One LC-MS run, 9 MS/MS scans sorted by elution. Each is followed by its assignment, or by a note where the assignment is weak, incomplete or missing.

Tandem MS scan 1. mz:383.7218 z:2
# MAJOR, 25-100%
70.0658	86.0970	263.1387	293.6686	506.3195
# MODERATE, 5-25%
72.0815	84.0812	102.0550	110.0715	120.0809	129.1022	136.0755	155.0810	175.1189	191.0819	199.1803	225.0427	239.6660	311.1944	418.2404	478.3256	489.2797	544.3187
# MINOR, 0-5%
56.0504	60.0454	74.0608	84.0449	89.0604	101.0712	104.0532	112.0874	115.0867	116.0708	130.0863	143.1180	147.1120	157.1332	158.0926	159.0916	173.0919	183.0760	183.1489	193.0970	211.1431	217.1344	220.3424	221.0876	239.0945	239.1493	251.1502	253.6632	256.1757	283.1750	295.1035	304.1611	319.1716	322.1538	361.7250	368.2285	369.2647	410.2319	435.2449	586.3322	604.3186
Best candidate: no peptide assigned

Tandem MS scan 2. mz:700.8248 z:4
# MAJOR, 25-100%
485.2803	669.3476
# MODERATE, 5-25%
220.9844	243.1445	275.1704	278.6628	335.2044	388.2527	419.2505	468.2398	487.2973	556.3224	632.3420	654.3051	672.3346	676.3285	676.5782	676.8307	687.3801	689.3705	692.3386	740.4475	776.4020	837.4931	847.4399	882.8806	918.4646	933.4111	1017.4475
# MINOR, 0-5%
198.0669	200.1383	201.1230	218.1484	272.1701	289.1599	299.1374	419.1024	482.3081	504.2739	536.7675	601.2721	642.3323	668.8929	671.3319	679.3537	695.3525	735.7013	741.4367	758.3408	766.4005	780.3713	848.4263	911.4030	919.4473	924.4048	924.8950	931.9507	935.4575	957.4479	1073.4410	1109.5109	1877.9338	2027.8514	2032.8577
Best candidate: no peptide assigned

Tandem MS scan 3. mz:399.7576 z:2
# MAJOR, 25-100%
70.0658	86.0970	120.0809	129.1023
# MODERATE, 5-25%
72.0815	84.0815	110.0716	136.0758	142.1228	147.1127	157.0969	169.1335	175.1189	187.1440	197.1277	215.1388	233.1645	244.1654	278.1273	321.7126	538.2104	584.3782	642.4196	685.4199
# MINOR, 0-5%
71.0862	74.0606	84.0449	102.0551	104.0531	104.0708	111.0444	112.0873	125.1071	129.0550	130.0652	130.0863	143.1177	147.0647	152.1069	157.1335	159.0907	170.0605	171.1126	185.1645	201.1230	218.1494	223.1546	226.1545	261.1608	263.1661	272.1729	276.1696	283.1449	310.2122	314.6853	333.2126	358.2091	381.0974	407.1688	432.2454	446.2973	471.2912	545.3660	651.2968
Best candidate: LTLLNPK (prob. 0.95)
Precursor error: -0.6 ppm
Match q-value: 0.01
From protein: ATP-citrate synthase (ACLY, P53396)
Assigned peaks: 86.0970 = L/I immonium | 129.1023 = y1-H2O | 70.0658 = P immonium | 187.1440 = a2 | 244.1654 = y2 | 584.3782 = y5 | 147.1127 = y1 | 197.1277 = b2-H2O | 215.1388 = b2 | 84.0815 = K-NH3 immonium | 685.4199 = y6 | 358.2091 = y3 | 471.2912 = y4 | 130.0863 = y1-NH3 | 74.0606 = T immonium | 226.1545 = y2-H2O | 310.2122 = b3-H2O

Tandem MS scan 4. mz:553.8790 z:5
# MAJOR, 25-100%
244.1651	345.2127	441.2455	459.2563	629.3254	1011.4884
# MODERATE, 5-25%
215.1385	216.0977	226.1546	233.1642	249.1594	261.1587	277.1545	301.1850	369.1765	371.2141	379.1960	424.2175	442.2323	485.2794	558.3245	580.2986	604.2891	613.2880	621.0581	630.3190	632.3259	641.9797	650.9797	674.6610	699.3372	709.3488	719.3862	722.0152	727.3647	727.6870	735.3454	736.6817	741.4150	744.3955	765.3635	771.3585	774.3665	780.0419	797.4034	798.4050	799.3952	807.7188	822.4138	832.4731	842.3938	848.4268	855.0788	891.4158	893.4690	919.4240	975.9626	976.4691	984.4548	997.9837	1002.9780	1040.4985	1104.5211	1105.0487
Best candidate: unknown

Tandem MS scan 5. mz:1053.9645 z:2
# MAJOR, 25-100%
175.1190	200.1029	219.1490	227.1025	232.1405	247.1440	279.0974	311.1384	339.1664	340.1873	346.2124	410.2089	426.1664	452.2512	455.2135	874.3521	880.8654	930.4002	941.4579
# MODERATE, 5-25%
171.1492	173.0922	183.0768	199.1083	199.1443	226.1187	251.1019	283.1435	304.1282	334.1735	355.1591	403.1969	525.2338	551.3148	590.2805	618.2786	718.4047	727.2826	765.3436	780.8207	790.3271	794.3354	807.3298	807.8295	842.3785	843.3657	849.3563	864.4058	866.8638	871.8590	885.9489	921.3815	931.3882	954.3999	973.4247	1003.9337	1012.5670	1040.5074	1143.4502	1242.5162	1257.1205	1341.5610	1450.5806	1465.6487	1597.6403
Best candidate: unassigned

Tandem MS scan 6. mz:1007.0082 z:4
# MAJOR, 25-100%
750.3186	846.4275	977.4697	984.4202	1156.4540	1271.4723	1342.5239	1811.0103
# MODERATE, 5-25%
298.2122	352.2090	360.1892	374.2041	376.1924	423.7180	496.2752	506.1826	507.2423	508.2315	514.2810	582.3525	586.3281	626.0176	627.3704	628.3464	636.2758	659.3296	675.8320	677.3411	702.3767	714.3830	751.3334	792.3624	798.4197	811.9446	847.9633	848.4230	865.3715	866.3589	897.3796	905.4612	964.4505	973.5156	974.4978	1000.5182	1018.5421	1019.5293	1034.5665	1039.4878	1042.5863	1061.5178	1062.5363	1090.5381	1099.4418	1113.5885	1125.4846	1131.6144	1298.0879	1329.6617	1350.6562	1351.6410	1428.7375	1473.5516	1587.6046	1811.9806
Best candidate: VAVLQALASTVNRDTTAVPYVFQDDPYLMPASSLESR (prob. 0.60)
Assigned peaks: 846.4275 = y8 | 977.4697 = y9 | 1811.0103 = b18 | 1350.6562 = y12 | 423.7180 = y8++ | 1090.5381 = y10 | 360.1892 = internal-VPY | 1351.6410 = y24++ | 582.3525 = b6 | 506.1826 = internal-FQDD | 811.9446 = b16-H2O++ | 675.8320 = y12++ | 847.9633 = b17-NH3++ | 1329.6617 = b25-NH3++ | 374.2041 = internal-PYL
Probable co-eluting peptide: LLASEIYDILQSSNMADGDSFNEMNSR, charge 3, m/z 1007.46; its peaks: 298.2122 = b3 | 376.1924 = y3 | 514.2810 = b5 | 627.3704 = b6 | 636.2758 = y5 | 750.3186 = y6 | 897.3796 = y7 | 905.4612 = b8 | 984.4202 = y8 | 1018.5421 = b9 | 1099.4418 = y9 | 1342.5239 = y12 | 1587.6046 = y14

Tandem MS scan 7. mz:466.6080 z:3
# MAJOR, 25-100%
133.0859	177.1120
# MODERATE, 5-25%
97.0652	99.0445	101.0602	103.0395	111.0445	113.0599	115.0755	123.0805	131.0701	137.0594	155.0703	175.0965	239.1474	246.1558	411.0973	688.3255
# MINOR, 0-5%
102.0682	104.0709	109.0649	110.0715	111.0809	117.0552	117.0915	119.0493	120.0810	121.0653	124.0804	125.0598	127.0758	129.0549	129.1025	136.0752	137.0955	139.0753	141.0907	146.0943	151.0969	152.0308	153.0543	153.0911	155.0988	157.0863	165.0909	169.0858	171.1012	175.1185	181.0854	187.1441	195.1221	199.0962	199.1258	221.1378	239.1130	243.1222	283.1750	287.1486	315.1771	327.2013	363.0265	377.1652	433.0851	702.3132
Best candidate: no peptide assigned

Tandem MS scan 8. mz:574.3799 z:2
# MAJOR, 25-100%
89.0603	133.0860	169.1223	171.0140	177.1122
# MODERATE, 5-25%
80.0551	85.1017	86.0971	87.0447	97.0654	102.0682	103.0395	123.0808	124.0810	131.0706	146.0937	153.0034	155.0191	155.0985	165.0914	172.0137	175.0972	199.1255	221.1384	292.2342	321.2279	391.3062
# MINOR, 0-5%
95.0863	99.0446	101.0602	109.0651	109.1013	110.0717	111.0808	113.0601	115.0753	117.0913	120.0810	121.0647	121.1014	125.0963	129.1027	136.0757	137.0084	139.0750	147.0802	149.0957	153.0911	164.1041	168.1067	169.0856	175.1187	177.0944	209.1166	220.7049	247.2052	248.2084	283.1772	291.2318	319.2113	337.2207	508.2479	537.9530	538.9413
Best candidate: unknown

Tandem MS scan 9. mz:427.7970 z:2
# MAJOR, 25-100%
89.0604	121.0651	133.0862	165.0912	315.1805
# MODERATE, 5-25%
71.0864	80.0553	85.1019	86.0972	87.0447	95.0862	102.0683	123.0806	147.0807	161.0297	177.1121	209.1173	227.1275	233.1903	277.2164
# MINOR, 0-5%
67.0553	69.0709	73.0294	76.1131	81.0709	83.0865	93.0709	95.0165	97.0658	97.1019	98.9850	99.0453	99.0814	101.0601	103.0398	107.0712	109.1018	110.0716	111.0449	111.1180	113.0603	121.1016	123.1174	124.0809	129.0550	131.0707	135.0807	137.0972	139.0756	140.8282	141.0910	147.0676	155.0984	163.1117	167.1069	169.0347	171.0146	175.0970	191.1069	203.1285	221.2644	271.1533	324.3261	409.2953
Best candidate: unidentified

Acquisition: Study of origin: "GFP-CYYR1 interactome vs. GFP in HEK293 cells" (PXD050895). The sample under study is from Homo sapiens. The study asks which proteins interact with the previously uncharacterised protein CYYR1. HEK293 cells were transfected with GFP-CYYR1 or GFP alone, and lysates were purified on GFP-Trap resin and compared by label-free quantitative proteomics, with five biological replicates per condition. The sample: strain: HEK293; material: cell lysate; extract: GFP-Trap affinity pull-down. The protease used was trypsin. The instrument in this experiment was Q Exactive HF-X; ions were fragmented by HCD.